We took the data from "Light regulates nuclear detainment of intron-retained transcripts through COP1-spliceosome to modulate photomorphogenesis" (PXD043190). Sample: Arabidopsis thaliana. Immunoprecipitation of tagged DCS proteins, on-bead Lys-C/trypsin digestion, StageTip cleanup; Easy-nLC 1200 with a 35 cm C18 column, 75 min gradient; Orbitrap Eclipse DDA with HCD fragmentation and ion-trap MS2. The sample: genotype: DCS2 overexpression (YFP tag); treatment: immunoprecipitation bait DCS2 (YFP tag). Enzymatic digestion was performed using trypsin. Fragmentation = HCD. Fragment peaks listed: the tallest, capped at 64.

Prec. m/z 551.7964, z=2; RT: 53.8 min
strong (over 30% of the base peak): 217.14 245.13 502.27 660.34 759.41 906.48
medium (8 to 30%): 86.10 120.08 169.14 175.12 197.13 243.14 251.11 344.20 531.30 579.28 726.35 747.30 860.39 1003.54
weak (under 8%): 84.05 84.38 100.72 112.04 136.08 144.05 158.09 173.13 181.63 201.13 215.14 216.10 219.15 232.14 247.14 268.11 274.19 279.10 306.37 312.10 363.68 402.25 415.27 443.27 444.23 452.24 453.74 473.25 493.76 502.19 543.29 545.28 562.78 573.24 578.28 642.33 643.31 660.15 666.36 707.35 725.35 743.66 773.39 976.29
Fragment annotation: 84.05 imm E-H2O | 120.08 imm F | 158.09 y1-NH3 | 169.14 a2 | 175.12 y1 | 197.13 b2 | 217.14 int(PF-CO) | 245.13 int(PF) | 274.19 y2 | 344.20 b3 | 402.25 y3 | 443.27 b4 | 453.74 y7^2 | 473.25 int(PFVE) | 493.76 y8-NH3^2 | 502.27 y8^2 | 531.30 y4 | 543.29 precursor-NH3^2 | 642.33 y5-H2O | 660.34 y5 | 759.41 y6 | 906.48 y7 | 1003.54 y8
Best match: VPFVEEQVR - almost certain, 99%
Mods: none
Chemical formula: C50H79N13O15
Share of listed intensity explained: 73%
Measured neutral mass: 1101.578 Da
Residues the ladder does not order: none